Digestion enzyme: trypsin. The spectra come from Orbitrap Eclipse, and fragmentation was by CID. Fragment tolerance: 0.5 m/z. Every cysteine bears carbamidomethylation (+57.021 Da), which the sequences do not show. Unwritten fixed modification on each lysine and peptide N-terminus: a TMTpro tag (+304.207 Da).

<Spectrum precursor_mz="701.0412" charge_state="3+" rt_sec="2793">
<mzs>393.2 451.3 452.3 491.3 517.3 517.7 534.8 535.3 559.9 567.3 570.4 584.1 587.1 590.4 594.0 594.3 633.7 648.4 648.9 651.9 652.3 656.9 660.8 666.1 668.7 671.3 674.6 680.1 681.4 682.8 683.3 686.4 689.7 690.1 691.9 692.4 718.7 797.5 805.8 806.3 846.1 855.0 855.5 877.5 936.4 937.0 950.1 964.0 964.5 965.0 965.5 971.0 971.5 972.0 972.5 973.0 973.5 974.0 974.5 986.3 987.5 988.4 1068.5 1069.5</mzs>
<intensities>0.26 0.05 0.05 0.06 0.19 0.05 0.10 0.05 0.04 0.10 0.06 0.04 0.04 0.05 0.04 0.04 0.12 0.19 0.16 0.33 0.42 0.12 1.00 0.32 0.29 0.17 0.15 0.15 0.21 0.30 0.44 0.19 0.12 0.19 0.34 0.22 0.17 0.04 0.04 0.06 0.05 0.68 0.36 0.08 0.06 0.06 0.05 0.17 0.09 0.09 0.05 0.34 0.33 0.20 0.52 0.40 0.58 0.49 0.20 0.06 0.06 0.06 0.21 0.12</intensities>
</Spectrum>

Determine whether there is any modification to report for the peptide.
No, none to report.

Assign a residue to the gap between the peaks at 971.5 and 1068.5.
For a gap of 97.0, the match is proline (P), with residue mass 97.1.

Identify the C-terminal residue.
Arginine, symbol R.

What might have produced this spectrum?
SVVTGERPPTHQDAFR [secure, 99%]

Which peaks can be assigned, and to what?
b13^2 = 855.0 | y8 = 971.5 | y3 = 393.2 | y9 = 1068.5 | b7^2 = 517.3 | b15^2 = 964.0 | y9 13C = 1069.5 | y9^2 = 534.8 | b6 = 877.5 | b3 = 590.4 | y14^2 = 805.8

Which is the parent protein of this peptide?
Putative glycosyltransferase (KY5_7986, A0A291QNB5), residues 61 to 76.

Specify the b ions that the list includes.
b3, b6, b7, b13 and b15.

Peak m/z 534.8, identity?
It is y9^2 at m/z 534.8: the last 9 residues (PPTHQDAFR), charge 2+.

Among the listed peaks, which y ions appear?
y3, y8, y9 and y14.